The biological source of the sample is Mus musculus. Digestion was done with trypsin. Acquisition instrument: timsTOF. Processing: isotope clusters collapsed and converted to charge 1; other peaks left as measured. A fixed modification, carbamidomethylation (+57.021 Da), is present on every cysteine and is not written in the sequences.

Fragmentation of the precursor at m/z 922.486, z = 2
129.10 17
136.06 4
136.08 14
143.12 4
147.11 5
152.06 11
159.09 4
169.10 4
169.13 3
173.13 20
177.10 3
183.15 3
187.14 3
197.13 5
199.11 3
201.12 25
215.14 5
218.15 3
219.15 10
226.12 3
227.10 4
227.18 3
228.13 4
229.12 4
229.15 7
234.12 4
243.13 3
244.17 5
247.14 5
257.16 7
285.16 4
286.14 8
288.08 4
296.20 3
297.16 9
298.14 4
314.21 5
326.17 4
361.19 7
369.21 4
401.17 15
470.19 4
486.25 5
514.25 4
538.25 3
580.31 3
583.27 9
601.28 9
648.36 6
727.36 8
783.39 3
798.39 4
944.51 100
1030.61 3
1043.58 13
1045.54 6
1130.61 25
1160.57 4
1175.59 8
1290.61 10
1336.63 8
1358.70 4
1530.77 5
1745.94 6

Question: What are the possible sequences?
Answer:
#1 SLLGDDLSVPAQSTLEAK [99%]

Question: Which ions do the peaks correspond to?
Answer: y1-H2O 129.10; y1 147.11; int(PA) 169.10; int(VP-CO) 169.13; a2 173.13; int(TL-CO) 187.14; int(VP) 197.13; b2 201.12; int(TL) 215.14; y2 218.15; int(LL) 227.18; int(DL) 229.12; int(LE) 243.13; int(LGD) 286.14; int(GDD) 288.08; b3-H2O 296.20; int(PAQ) 297.16; b3 314.21; int(LGDD) 401.17; b5 486.25; b6-H2O 583.27; b6 601.28; y6 648.36; b8-H2O 783.39; y9 944.51; y10 1043.58; y11 1130.61; y13 1358.70; y15 1530.77

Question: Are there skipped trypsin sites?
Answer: Zero missed sites.

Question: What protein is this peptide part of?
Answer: A-kinase anchor protein SPHKAP (Sphkap, Q6NSW3), residues 887 to 904.

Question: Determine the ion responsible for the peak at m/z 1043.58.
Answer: Ion: y10. m/z: 1043.58. Corresponds to the last 10 residues (VPAQSTLEAK), charge 1+.

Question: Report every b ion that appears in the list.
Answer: b2, b3, b5 and b6.